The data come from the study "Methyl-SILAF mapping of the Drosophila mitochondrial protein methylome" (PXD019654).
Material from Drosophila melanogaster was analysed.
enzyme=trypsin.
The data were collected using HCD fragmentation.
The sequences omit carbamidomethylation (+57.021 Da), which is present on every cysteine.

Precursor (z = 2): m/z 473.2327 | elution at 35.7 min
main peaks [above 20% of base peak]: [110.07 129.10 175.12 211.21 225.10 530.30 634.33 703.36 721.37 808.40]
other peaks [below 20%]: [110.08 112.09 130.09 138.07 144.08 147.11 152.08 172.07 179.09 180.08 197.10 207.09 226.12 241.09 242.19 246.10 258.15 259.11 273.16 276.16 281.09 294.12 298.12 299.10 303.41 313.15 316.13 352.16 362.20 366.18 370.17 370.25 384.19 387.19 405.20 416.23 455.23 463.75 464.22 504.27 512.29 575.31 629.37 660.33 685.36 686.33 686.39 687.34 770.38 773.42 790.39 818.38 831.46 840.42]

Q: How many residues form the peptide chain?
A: A total of 8 residues.

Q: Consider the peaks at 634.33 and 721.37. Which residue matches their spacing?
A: Gap of 87.04 observed, consistent with residue mass 87.03 for serine (S).

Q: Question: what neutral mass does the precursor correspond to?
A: The expression (m/z − 1.00728) × 2 evaluates to 944.451 Da.

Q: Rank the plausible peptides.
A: HSSPYAQR
Reliability: 0.99

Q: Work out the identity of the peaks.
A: 110.07 immonium H | 112.09 immonium R-17 | 175.12 y1 | 197.10 a2 | 207.09 b2-18 | 225.10 b2 | 294.12 b3-18 | 464.22 p-18(2+) | 634.33 y5 | 721.37 y6 | 790.39 y7-18 | 808.40 y7

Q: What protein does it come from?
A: Large ribosomal subunit protein bL9m (mRpL9, Q9VF89), residues 126 to 133.

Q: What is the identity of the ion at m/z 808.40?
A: The signal at m/z 808.40 corresponds to y7, namely the last 7 residues (SSPYAQR), charge 1+.

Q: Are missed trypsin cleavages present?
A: No, none.

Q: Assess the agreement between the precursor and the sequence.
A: Since the calculated m/z is 473.2305, the error works out to +4.7 ppm.